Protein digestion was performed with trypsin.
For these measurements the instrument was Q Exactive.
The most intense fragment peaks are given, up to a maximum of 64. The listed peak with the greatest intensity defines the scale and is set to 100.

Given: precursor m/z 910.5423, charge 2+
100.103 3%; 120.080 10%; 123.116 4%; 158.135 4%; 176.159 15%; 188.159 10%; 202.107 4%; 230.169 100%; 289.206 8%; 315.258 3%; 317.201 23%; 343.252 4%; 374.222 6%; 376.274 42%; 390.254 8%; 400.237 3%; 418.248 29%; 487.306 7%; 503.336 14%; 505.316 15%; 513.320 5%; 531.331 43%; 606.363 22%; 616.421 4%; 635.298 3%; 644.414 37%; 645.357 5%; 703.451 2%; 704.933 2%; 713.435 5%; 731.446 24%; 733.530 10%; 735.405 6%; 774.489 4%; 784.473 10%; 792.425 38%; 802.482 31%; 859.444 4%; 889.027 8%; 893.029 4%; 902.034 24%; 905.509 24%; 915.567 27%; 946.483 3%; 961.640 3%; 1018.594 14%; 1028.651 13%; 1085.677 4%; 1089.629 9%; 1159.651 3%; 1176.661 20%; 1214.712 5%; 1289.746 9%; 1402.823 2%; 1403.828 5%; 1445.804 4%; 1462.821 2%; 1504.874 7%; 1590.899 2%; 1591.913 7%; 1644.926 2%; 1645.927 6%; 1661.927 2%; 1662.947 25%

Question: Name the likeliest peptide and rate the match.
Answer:
#1 [TMT6plex]-STLLSALLGETEK[TMT6plex]	99%

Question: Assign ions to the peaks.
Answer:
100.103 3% unknown; 120.080 10% unknown; 123.116 4% unknown; 158.135 4% unknown; 176.159 15% unknown; 188.159 10% unknown; 202.107 4% unknown; 230.169 100% intact tag; 289.206 8% a(1); 315.258 3% unknown; 317.201 23% b(1); 343.252 4% unknown; 374.222 6% unknown; 376.274 42% y(1); 390.254 8% a(2); 400.237 3% b(2)-H2O; 418.248 29% b(2); 487.306 7% y(2)-H2O; 503.336 14% a(3); 505.316 15% y(2); 513.320 5% b(3)-H2O; 531.331 43% b(3); 606.363 22% y(3); 616.421 4% a(4); 635.298 3% unknown; 644.414 37% b(4); 645.357 5% unknown; 703.451 2% a(5); 704.933 2% unknown; 713.435 5% b(5)-H2O; 731.446 24% b(5); 733.530 10% unknown; 735.405 6% y(4); 774.489 4% a(6); 784.473 10% b(6)-H2O; 792.425 38% y(5); 802.482 31% b(6); 859.444 4% unknown; 889.027 8% unknown; 893.029 4% unknown; 902.034 24% unknown; 905.509 24% y(6); 915.567 27% b(7); 946.483 3% unknown; 961.640 3% unknown; 1018.594 14% y(7); 1028.651 13% b(8); 1085.677 4% b(9); 1089.629 9% y(8); 1159.651 3% unknown; 1176.661 20% y(9); 1214.712 5% b(10); 1289.746 9% y(10); 1402.823 2% y(11); 1403.828 5% unknown; 1445.804 4% unknown; 1462.821 2% unknown; 1504.874 7% unknown; 1590.899 2% unknown; 1591.913 7% unknown; 1644.926 2% unknown; 1645.927 6% unknown; 1661.927 2% unknown; 1662.947 25% unknown

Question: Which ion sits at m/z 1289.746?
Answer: Assignment for m/z 1289.746: y(10), i.e. the last 10 residues (LSALLGETEK), charge 1+.

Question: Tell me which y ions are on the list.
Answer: y1, y2, y3, y4, y5, y6, y7, y8, y9, y10 and y11.

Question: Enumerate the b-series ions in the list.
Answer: b1, b2, b3, b4, b5, b6, b7, b8, b9 and b10.